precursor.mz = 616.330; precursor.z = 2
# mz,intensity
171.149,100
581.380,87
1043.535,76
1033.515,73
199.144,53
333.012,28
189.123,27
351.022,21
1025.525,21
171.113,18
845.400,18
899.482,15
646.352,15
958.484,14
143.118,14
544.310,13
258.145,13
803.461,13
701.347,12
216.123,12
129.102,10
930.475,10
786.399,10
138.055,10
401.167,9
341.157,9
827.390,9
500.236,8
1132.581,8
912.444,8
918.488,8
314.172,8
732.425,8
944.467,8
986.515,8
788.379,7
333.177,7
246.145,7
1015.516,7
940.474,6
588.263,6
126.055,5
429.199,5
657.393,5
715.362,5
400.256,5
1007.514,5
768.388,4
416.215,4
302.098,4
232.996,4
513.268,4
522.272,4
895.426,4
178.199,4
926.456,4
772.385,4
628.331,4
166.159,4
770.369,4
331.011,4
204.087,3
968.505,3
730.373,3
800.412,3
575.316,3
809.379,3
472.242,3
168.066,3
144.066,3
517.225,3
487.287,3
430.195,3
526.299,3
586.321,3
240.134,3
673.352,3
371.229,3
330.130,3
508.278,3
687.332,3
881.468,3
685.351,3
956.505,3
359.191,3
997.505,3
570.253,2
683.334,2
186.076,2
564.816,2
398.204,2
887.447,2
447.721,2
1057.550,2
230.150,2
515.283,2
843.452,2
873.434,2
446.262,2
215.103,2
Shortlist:
1) VVDDAKSALSGLG [0.99]
Elemental formula: C52H90N14O20; Calculated monoisotopic mass: 1230.6456 Da; Explained intensity: 55%; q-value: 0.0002; Taxon: Physcomitrium patens
Marked peaks:
171.11: y2-H2O
171.15: a2
189.12: y2
199.14: b2
215.10: internal-VD
240.13: internal-LSG-H2O
246.15: y3
258.15: internal-LSG
302.10: internal-DDA
314.17: b3
330.13: internal-VDD
333.18: y4
359.19: internal-SALS
371.23: internal-LSGL
400.26: internal-KSAL
401.17: internal-VDDA
429.20: b4
430.20: internal-DDAK
446.26: y5
472.24: a5
500.24: b5
513.27: b11-H2O++
522.27: b11++
586.32: y7-H2O
628.33: b6
715.36: b7
732.43: y8
768.39: b8-H2O
786.40: b8
803.46: y9
881.47: b9-H2O
899.48: b9
918.49: y10
968.51: b10-H2O
986.52: b10
1025.53: b11-H2O
1033.52: y11
1043.54: b11
1132.58: y12

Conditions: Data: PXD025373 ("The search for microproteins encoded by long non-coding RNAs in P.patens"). Organism of origin: Physcomitrium patens. Protease: none. MS instrument: Q Exactive HF | fragmentation: HCD.